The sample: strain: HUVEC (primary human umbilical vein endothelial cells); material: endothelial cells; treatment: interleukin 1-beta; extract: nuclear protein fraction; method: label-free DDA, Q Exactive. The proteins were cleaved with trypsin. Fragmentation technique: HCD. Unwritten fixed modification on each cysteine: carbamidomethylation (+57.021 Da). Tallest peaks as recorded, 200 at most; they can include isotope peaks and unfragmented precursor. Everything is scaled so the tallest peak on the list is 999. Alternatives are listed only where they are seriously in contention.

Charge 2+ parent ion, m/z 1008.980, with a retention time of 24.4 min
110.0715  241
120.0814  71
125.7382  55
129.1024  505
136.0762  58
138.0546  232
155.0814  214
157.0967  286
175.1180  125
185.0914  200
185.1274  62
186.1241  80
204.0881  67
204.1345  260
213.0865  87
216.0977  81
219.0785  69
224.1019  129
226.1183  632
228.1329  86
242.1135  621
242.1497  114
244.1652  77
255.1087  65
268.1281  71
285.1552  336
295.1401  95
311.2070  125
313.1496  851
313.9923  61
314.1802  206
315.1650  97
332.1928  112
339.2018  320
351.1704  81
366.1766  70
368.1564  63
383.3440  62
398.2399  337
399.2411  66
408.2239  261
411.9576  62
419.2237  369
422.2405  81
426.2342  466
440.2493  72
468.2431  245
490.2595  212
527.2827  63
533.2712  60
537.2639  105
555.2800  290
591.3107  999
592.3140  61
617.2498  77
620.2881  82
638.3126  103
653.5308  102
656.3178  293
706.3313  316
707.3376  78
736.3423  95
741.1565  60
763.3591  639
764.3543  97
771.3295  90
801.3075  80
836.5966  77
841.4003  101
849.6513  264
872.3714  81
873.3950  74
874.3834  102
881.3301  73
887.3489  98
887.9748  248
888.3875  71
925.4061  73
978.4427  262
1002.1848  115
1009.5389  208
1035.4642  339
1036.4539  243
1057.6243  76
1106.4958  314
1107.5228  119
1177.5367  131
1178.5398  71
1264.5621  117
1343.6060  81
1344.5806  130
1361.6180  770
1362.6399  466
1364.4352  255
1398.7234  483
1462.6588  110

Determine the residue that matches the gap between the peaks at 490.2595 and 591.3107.
A gap of 101.0512 fits threonine (T), residue mass 101.0477.

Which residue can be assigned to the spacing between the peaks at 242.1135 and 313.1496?
The gap comes to 71.0361. The residue that fits is alanine (A), residue mass 71.0371.

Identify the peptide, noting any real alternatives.
SPGALETPSAAGSQGN[Deamidated]TASQGK
Posterior probability: 0.99

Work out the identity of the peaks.
204.1345 [y2], 332.1928 [y3], 419.2237 [y4], 490.2595 [y5], 591.3107 [y6], 706.3313 [y7], 763.3591 [y8], 978.4427 [y10], 1035.4642 [y11], 1106.4958 [y12], 1177.5367 [y13], 1264.5621 [y14], 1361.6180 [y15], 1462.6588 [y16], 185.0914 [b2], 242.1135 [b3], 313.1496 [b4], 426.2342 [b5], 555.2800 [b6], 656.3178 [b7], 129.1024 [y1-H2O], 186.1241 [y2-H2O], 314.1802 [y3-H2O], 315.1650 [y3-NH3], 873.3950 [y9-H2O], 874.3834 [y9-NH3], 1343.6060 [y15-H2O], 1344.5806 [y15-NH3], 224.1019 [b3-H2O], 295.1401 [b4-H2O], 408.2239 [b5-H2O], 537.2639 [b6-H2O], 638.3126 [b7-H2O], 157.0967 [a2], 285.1552 [a4], 398.2399 [a5], 527.2827 [a6], 155.0814 [PG internal], 185.1274 [AL internal], 216.0977 [SQ internal], 226.1183 [PGA internal], 242.1497 [GAL internal], 339.2018 [PGAL internal], 468.2431 [PGALE internal], 399.2411 [a5 isotope], 592.3140 [y6 isotope], 707.3376 [y7 isotope], 1178.5398 [y13 isotope]

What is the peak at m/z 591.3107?
That peak, m/z 591.3107, is y6: the last 6 residues (TASQGK), charge 1+.

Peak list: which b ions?
b2, b3, b4, b5, b6 and b7.

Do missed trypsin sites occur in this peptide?
Count: 0.